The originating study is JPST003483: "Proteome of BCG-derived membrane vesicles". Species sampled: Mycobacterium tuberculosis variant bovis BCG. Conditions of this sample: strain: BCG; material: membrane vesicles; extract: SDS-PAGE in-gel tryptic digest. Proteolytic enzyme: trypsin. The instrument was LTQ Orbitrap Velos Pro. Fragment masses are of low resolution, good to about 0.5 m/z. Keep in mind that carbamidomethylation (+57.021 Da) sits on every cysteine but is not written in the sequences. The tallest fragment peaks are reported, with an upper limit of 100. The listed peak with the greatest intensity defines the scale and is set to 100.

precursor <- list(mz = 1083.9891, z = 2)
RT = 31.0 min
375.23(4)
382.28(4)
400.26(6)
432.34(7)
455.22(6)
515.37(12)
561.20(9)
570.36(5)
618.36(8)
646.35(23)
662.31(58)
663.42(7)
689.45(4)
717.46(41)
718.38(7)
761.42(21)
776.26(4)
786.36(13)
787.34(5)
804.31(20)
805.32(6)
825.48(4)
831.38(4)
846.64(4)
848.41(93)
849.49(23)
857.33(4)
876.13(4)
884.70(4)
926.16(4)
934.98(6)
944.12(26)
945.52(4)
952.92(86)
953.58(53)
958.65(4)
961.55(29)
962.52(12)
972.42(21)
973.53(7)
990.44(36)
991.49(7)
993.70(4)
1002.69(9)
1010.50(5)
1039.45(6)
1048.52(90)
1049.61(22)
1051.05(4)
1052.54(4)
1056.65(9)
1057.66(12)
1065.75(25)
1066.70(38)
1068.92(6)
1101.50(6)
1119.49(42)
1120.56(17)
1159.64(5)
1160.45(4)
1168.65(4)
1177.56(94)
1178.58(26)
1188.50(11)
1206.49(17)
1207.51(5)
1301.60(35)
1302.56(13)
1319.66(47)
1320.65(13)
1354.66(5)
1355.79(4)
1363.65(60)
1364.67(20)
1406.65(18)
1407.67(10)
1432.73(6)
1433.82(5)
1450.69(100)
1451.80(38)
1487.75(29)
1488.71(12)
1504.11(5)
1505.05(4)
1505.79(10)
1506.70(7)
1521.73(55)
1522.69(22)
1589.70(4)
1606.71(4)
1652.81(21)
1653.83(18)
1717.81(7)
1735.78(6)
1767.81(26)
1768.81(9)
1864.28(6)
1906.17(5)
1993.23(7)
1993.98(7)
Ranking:
1. YVHDMASWESLSVTEQER [99%]
Elemental formula: C93H139N25O33S; Precursor mass error: -2.4 ppm; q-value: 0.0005; Observed mass: 2165.964 Da
Peak assignments:
y3+	432.34
y4+	561.20
y5+	662.31
y6+	761.42
y7+	848.41
y8+	961.55
y9+	1048.52
y10+	1177.56
y11+	1363.65
y12+	1450.69
y13+	1521.73
y14+	1652.81
y15+	1767.81
y16++	952.92
y17++	1002.69
b3+	400.26
b4+	515.37
b5+	646.35
b6+	717.46
b7+	804.31
b8+	990.44
b9+	1119.49
b10+	1206.49
b11+	1319.66
b12+	1406.65
b13+	1505.79
b14+	1606.71
b15+	1735.78
y7-NH3+	831.38
y10-H2O+	1159.64
y12-H2O+	1432.73
y16-H2O++	944.12
b3-H2O+	382.28
b7-H2O+	786.36
b8-H2O+	972.42
b9-H2O+	1101.50
b10-H2O+	1188.50
b11-H2O+	1301.60
b13-H2O+	1487.75
b14-NH3+	1589.70
b15-H2O+	1717.81
a5+	618.36
a6+	689.45
a7+	776.26
y5+ iso1	663.42
b6+ iso1	718.38
b7+ iso1	805.32
y7+ iso1	849.49
y8+ iso1	962.52
b8-H2O+ iso1	973.53
b8+ iso1	991.49
y9+ iso1	1049.61
b9+ iso1	1120.56
y10-H2O+ iso1	1160.45
y10+ iso1	1178.58
b10+ iso1	1207.51
b11-H2O+ iso1	1302.56
b11+ iso1	1320.65
y11+ iso1	1364.67
b12+ iso1	1407.67
y12-H2O+ iso1	1433.82
y12+ iso1	1451.80
b13-H2O+ iso1	1488.71
b13+ iso1	1506.70
y13+ iso1	1522.69
y14+ iso1	1653.83
y15+ iso1	1768.81